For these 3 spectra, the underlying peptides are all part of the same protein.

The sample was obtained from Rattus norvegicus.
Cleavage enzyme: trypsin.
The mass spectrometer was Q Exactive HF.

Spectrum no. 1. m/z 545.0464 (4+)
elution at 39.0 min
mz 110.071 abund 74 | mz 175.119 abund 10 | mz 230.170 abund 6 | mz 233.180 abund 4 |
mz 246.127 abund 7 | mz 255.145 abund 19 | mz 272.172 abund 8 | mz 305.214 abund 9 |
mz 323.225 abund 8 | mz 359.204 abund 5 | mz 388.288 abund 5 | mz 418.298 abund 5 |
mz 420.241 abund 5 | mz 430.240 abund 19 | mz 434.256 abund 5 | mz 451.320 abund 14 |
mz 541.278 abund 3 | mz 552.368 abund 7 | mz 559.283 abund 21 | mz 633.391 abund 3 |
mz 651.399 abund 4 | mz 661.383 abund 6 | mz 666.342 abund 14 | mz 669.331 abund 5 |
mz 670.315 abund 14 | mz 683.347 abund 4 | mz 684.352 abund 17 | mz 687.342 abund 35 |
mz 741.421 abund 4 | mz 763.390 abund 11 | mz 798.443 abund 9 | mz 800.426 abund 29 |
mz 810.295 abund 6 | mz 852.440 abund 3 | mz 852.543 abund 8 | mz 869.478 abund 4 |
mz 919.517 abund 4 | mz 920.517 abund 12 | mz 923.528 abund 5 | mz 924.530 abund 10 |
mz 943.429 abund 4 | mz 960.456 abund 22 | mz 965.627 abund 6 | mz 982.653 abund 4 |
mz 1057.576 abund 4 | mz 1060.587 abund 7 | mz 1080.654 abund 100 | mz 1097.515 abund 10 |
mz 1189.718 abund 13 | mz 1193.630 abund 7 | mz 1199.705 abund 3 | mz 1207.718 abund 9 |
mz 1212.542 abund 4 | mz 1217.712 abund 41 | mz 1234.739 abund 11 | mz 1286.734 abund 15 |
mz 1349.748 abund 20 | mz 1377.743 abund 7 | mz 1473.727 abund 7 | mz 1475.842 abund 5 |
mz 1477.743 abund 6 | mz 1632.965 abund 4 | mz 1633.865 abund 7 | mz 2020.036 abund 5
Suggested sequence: [TMTpro]-DK[TMTpro]LDHC[Carbamidomethyl]LQEASPR
ID confidence: 99%
Also possible: -
What each peak is: y_1 = 175.119; y_2 = 272.172; y_3 = 359.204; y_4 = 430.240; y_5 = 559.283; y_6 = 687.342; y_7 = 800.426; y_8 = 960.456; y_9 = 1097.515; y_10 = 1212.542; b_1 = 420.241; b_2 = 852.543; b_3 = 965.627; b_4 = 1080.654; b_5 = 1217.712; b_6 = 1377.743; y_2-17 = 255.145; y_5-18 = 541.278; y_6-18 = 669.331; y_6-17 = 670.315; y_8-17 = 943.429; b_5-18 = 1199.705; a_5 = 1189.718; a_6 = 1349.748; H immonium = 110.071; tag ion = 305.214
Likely co-fragmented peptide: [TMTpro]-ELGHGALAEK[TMTpro] (3+), giving y_1 = 451.320; y_3 = 651.399; b_4 = 741.421; b_5 = 798.443; b_6 = 869.478

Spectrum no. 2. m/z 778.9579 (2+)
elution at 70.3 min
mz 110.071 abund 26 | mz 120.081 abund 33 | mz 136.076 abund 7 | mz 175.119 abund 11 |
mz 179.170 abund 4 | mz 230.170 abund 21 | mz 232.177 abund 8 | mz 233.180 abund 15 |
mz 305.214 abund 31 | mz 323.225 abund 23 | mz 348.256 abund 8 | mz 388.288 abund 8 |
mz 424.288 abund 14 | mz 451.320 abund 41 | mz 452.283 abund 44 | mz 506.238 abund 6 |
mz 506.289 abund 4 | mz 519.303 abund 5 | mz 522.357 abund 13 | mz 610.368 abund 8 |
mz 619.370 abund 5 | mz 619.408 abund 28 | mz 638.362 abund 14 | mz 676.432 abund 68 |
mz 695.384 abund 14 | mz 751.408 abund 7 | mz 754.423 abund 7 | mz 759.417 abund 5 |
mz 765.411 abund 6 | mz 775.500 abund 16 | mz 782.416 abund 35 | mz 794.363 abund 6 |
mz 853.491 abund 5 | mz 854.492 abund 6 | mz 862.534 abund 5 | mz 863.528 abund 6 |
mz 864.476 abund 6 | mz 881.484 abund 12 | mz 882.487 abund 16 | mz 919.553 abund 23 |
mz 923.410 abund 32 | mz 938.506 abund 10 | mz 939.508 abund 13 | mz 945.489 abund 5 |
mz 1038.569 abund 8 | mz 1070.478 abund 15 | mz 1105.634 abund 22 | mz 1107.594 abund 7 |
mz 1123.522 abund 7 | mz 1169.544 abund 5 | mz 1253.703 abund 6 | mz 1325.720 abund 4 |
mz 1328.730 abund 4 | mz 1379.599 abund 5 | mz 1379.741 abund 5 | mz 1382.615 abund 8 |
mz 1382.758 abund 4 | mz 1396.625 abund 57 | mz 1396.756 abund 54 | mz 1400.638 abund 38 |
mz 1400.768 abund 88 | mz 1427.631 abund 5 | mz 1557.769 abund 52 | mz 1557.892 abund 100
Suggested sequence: [TMTpro]-FWGSVGPAK[TMTpro]
ID confidence: 99%
Also possible: -
What each peak is: y_1 = 451.320; y_2 = 522.357; y_3 = 619.408; y_4 = 676.432; y_5 = 775.500; y_6 = 862.534; y_7 = 919.553; y_8 = 1105.634; b_1 = 452.283; b_2 = 638.362; b_3 = 695.384; b_4 = 782.416; b_5 = 881.484; b_6 = 938.506; a_1 = 424.288; a_2 = 610.368; a_4 = 754.423; a_5 = 853.491; F immonium = 120.081; tag ion = 305.214
Likely co-fragmented peptide: [TMTpro]-MDENEFVAVTSTNAAK[TMTpro] (3+), giving b_4 = 794.363; b_5 = 923.410; b_6 = 1070.478; b_7 = 1169.544

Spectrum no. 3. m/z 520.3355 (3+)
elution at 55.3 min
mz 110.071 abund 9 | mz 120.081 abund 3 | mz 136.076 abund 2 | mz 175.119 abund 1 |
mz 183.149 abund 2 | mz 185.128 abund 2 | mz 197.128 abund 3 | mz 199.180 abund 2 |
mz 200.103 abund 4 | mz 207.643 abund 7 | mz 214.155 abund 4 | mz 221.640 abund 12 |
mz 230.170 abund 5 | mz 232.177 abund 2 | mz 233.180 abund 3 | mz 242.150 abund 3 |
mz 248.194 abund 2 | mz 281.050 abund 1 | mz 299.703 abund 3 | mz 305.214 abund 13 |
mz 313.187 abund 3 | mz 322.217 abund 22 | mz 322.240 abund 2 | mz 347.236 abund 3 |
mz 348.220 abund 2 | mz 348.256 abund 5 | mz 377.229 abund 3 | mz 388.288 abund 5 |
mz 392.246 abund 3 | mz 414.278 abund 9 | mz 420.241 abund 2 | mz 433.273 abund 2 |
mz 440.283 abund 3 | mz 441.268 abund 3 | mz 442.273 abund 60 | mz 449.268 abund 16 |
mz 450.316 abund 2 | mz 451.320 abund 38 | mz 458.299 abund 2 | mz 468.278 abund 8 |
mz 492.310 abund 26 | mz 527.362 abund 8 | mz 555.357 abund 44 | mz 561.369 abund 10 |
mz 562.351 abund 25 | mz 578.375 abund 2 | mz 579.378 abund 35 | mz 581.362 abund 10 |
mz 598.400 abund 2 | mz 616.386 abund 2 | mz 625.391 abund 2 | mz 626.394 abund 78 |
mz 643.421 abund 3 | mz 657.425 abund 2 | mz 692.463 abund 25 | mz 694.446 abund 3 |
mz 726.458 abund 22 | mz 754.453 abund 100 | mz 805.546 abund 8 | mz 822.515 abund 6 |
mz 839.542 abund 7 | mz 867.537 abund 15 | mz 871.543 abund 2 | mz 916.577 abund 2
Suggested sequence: [TMTpro]-HLAQLLQK[TMTpro]
ID confidence: 99%
Also possible: -
What each peak is: y_1 = 451.320; y_2 = 579.378; y_3 = 692.463; y_4 = 805.546; b_1 = 442.273; b_1^2 = 221.640; b_2 = 555.357; b_3 = 626.394; b_4 = 754.453; b_5 = 867.537; y_2-18 = 561.369; y_2-17 = 562.351; y_5-17 = 916.577; a_1 = 414.278; a_2 = 527.362; a_3 = 598.400; a_4 = 726.458; a_5 = 839.542; int(LA) = 185.128; int(AQ) = 200.103; int(QL-28) = 214.155; int(QL) = 242.150; int(LAQ) = 313.187; H immonium = 110.071; tag ion = 305.214

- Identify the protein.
  GH3 domain containing (Ghdc, D3ZX06).

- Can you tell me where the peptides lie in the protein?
  DKLDHCLQEASPR (455-467), FWGSVGPAK (473-481), HLAQLLQK (516-523).

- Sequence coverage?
  Together they cover 30 out of 527 residues (6%).